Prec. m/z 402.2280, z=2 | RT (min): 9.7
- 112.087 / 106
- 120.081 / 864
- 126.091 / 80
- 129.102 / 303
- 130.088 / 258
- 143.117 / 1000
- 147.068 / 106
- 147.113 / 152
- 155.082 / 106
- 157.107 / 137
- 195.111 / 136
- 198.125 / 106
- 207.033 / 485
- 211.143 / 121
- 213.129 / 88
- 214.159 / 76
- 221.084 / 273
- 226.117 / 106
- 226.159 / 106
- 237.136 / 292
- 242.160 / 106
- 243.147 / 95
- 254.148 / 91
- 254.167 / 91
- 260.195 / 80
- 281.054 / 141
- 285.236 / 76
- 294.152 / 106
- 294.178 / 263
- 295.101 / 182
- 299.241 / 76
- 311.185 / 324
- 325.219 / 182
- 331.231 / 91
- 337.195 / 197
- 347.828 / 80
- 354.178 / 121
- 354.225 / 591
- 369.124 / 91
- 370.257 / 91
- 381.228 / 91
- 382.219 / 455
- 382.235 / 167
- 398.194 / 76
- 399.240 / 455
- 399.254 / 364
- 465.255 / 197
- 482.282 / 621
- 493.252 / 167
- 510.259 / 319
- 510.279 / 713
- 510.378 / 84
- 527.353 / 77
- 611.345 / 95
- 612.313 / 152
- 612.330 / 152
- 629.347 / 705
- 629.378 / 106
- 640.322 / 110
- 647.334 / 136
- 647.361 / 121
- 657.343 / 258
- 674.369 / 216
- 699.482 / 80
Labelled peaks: {"120.081": "immonium F", "510.279": "b(5)", "482.282": "a(5)", "354.225": "a(4)", "382.219": "b(4)", "311.185": "b(3)", "129.102": "y(1)-H2O", "237.136": "b(2)-NH3", "294.178": "y(2)", "130.088": "y(1)-NH3", "657.343": "b(6)", "493.252": "b(5)-NH3", "147.113": "y(1)", "354.178": "internal PGAQ", "647.361": "y(6)", "640.322": "b(6)-NH3", "112.087": "immonium R-NH3", "294.152": "b(3)-NH3"}
Best candidate: RPGAQFK
Estimated confidence: high, 95%
Modified residues: none; Molecular formula: C36H58N12O9; Calculated monoisotopic mass: 802.4450 Da; Error: -4.4 ppm; Explained intensity: 42%; Bond coverage: 5 of 6; Neutral mass: 802.441 Da; Order taken from the database: P2-G3

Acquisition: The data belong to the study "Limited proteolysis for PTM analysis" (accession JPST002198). Purified protein subjected to limited proteolysis with trypsin; peptides analysed by LC-MS/MS on a TripleTOF 5600. The peptides result from digestion with trypsin. The mass spectrometer was TripleTOF 5600.